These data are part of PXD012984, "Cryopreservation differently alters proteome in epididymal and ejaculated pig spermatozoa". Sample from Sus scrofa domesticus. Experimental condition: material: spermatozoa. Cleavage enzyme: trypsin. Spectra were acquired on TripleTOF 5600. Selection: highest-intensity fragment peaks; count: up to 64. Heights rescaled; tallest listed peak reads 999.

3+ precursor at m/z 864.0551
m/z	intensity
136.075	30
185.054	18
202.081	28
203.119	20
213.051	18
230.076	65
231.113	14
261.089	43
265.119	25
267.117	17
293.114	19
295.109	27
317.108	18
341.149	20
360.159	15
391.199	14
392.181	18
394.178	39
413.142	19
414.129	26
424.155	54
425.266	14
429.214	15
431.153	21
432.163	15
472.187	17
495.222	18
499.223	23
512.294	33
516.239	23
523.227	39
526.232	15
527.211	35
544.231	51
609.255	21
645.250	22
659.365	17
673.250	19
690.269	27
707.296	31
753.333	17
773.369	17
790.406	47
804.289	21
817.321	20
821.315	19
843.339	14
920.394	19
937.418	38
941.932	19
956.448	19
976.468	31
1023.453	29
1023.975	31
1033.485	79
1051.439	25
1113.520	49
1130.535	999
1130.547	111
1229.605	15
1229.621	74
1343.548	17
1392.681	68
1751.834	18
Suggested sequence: DNSNLYMVMEYVPGGEMFSHLR via the M+1 peak
Estimated probability: 0.90
Formula: C113H169N29O35S3; Calculated monoisotopic mass: 2588.1498 Da; Share of listed intensity explained: 80%; Stretches of unproven order: D1-N2, M9-E10, G15-E16, H20-R22
Annotation: 1130.535 -> y10, 1033.485 -> y9, 1392.681 -> y12, 230.076 -> b2, 424.155 -> internal MEY, 544.231 -> b5, 1113.520 -> y10-NH3, 790.406 -> y6, 261.089 -> internal ME, 394.178 -> internal YMV, 937.418 -> b8, 527.211 -> b5-NH3, 512.294 -> y4, 707.296 -> b6, 976.468 -> y8, 136.075 -> Imm-Y, 1023.453 -> y17 2+, 202.081 -> a2, 690.269 -> b6-NH3, 295.109 -> internal YM, 414.129 -> b4-NH3, 1051.439 -> b9-NH3, 265.119 -> internal EY-CO, 516.239 -> a5, 431.153 -> b4, 413.142 -> b4-H2O, 920.394 -> b8-NH3, 941.932 -> y16 2+, 821.315 -> b7-NH3, 293.114 -> internal EY, 317.108 -> b3, 392.181 -> internal EYV, 1751.834 -> y15, 213.051 -> b2-NH3, 773.369 -> y6-NH3, 472.187 -> internal PGGEM, 659.365 -> y5, 1343.548 -> b11-NH3, 267.117 -> internal YM-CO, 1229.605 -> y11, 360.159 -> internal VME, 526.232 -> b5-H2O, 391.199 -> internal NLY, 425.266 -> y3